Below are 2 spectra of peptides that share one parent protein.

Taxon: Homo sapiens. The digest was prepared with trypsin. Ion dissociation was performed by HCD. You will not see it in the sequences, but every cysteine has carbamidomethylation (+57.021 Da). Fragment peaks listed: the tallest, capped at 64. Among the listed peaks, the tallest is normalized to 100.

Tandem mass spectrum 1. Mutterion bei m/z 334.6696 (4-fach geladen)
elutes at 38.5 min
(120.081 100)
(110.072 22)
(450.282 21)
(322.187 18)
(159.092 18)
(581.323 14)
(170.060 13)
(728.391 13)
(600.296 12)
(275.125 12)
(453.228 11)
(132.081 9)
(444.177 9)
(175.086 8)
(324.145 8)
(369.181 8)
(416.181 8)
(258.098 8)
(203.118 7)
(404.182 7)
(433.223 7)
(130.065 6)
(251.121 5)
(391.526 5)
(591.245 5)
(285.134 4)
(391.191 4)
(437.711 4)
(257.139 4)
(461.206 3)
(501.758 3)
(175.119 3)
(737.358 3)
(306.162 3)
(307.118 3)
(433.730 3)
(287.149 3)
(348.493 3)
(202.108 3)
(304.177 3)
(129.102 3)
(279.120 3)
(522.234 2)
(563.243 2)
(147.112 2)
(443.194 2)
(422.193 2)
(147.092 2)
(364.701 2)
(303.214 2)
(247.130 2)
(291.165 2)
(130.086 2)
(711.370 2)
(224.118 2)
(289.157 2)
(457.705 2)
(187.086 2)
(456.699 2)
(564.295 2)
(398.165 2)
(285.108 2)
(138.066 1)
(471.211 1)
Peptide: FWHHFMFRK
Chance of being right: 99%
Peaks accounted for:
- y(1), 147.112
- y(2), 303.214
- y(3), 450.282
- y(4), 581.323
- y(4)^2+, 291.165
- y(5), 728.391
- y(5)^2+, 364.701
- y(6)^3+, 289.157
- y(7)^2+, 501.758
- b(3), 471.211
- y(1)-18, 129.102
- y(1)-17, 130.086
- y(4)-17, 564.295
- y(5)-17, 711.370
- a(2), 306.162
- int(HH-28), 247.130
- int(HF-28), 257.139
- int(HH), 275.125
- int(HF), 285.134
- int(FR), 304.177
- int(WH), 324.145
- int(HHF), 422.193
- int(WHH), 461.206
- int(HFMF), 563.243
- Imm-H, 110.072
- Imm-F, 120.081
- Imm-W, 159.092

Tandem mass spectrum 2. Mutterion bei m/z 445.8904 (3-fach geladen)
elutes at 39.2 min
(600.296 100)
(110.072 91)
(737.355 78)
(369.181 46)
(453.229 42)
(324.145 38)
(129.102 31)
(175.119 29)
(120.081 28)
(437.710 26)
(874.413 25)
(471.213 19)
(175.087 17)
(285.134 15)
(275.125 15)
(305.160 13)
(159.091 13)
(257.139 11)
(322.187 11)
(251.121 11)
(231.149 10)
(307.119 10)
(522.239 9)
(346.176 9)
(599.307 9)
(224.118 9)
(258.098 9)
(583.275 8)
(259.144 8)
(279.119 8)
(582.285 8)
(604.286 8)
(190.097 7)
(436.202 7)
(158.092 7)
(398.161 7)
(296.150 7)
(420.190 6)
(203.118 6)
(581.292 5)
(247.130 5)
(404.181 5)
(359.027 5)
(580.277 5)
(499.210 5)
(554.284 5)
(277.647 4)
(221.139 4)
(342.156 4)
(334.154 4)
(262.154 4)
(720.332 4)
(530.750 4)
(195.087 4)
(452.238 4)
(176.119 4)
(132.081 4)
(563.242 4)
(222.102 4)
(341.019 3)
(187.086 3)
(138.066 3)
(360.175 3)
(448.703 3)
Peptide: KFWHHFMFR
Chance of being right: 99%
Peaks accounted for:
- y(1), 175.119
- y(2), 322.187
- y(3), 453.229
- y(4), 600.296
- y(5), 737.355
- y(5)^2+, 369.181
- y(6), 874.413
- y(6)^2+, 437.710
- y(7)^2+, 530.750
- y(8)^2+, 604.286
- b(4), 599.307
- y(1)-17, 158.092
- y(2)-17, 305.160
- y(3)-17, 436.202
- y(4)-17, 583.275
- y(5)-17, 720.332
- y(7)-17^2+, 522.239
- b(2)-17, 259.144
- b(4)-17, 582.285
- b(5)-17^2+, 360.175
- int(HH-28), 247.130
- int(HF-28), 257.139
- int(HH), 275.125
- int(HF), 285.134
- int(WH-28), 296.150
- int(WH), 324.145
- int(FW), 334.154
- int(FWH), 471.213
- int(HFMF), 563.242
- Imm-H, 110.072
- Imm-F, 120.081
- Imm-W, 159.091

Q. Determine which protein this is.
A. Cerberus (CER1, O95813).

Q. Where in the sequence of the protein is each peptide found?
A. KFWHHFMFR (132-140), FWHHFMFRK (133-141).

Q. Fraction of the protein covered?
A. Of 267 residues, they cover 10 (4%).